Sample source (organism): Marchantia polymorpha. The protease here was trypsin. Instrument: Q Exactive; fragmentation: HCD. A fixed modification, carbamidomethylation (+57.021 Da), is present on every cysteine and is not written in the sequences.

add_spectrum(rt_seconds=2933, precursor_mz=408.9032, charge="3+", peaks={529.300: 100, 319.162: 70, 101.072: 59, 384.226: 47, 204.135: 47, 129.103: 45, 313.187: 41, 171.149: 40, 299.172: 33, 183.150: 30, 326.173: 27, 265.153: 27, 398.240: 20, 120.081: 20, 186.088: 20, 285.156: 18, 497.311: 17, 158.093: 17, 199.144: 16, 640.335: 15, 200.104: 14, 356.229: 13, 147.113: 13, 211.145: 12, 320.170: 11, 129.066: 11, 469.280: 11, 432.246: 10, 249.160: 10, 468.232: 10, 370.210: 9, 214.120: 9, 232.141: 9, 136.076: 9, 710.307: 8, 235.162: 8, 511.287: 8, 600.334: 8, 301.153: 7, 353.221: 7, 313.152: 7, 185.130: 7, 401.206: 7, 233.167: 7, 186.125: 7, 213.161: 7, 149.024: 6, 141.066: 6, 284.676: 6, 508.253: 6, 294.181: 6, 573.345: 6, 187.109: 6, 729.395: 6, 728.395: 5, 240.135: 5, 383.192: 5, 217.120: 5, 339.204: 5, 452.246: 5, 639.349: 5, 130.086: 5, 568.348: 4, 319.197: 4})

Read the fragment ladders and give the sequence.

The neutral mass of the precursor (m/z 408.9032, 3+) is 1223.688 Da.

For the y series, read from the C-terminus and start from water plus a proton (19.018):
y1 147.113: +128.095 = K
y2 204.135: +57.022 = G
y3 319.162: +115.027 = D
y4 432.246: +113.084 = L/I
y5 529.300: +97.054 = P
y7 728.395: +199.095 = perhaps A + Q (order unknown)
Whole peptide (MH+) minus the last y ion: 496.30 = an open gap

The b series goes from the N-terminus, and its starting value is a proton (1.007):
b2 199.144: +198.137 = a gap consistent with V + V
b3 313.187: +114.043 = N
b4 384.226: +71.039 = A
b5 497.311: +113.085 = L/I
b6 568.348: +71.037 = A

From b 568.348, y 529.300 and the neutral mass: 128.05 = Q

That gives <gap 198.137>NALAQPLDGK; these steps do not settle the rest. Any L could be I.

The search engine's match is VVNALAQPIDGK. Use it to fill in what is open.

198.137: VV, 198.137 by calculation
Whole peptide: calculated 1223.687 Da, measured 1223.688.

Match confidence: 99%
Peaks accounted for: y1 = 147.113, y2 = 204.135, y3 = 319.162, y4 = 432.246, y5 = 529.300, y5++ = 265.153, y7 = 728.395, b2 = 199.144, b3 = 313.187, b4 = 384.226, b5 = 497.311, b6 = 568.348, y1-H2O = 129.103, y1-NH3 = 130.086, y2-H2O = 186.125, y2-NH3 = 187.109, y3-H2O = 301.153, y5-H2O = 511.287, y6-H2O = 639.349, y6-NH3 = 640.335, a2 = 171.149, a4 = 356.229, internal NA-CO = 158.093, internal PI-CO = 183.150, internal AL = 185.130, internal NA = 186.088, internal AQ = 200.104, internal PI = 211.145, internal VN = 214.120, internal VNA = 285.156, internal NAL = 299.172, internal PID = 326.173, internal QPI = 339.204, internal NALA = 370.210, internal PIDG = 383.192, internal VNAL = 398.240, Imm-Q = 101.072